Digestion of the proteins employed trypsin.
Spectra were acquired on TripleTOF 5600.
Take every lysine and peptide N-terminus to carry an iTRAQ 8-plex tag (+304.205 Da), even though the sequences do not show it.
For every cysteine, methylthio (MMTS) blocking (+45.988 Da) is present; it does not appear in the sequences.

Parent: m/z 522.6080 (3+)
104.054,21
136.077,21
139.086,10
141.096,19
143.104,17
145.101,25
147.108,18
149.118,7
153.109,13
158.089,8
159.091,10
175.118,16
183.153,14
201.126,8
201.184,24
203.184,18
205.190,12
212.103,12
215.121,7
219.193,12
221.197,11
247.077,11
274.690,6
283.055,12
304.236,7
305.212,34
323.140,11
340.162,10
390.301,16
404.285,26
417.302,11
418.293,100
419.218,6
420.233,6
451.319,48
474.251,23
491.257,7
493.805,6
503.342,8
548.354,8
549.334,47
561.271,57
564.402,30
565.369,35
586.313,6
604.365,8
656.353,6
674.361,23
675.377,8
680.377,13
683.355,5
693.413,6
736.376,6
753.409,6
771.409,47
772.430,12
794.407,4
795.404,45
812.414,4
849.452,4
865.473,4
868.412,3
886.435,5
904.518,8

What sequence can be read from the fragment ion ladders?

A precursor at m/z 522.6080 with charge 3+ means a neutral mass of 1564.802 Da.

y series, reading in from the C-terminus, initial value water plus a proton (19.018):
y1 175.118: +156.100 = R
y? 561.271: +386.153 = a stretch that the mass alone does not identify
y? 674.361: +113.090 = L/I
y? 771.409: +97.048 = P
y? 886.435: +115.026 = D
Remaining mass between the last y ion and MH+: 679.37 = a stretch that the mass alone does not identify

b series, read from the N-terminus, starting from a proton (1.007):
b1 418.293: +417.286 = L/I with the terminal +304.21
b2 549.334: +131.041 = M
b3 680.377: +131.043 = M
b4 795.404: +115.027 = D

Putting the steps together: LMMDPL<gap 386.153>R. This is not a full sequence. L stands for leucine or isoleucine, which have the same mass.

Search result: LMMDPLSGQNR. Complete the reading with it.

386.153: SGQN, 386.155 by calculation
Peptide mass: 1564.801 Da (calculated).

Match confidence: 99%
Assigned peaks: 175.118 y_1, 561.271 y_5, 674.361 y_6, 771.409 y_7, 886.435 y_8, 418.293 b_1, 549.334 b_2, 680.377 b_3, 795.404 b_4, 656.353 y_6-H2O, 753.409 y_7-H2O, 868.412 y_8-H2O, 390.301 a_1, 104.054 immonium M, 305.212 whole tag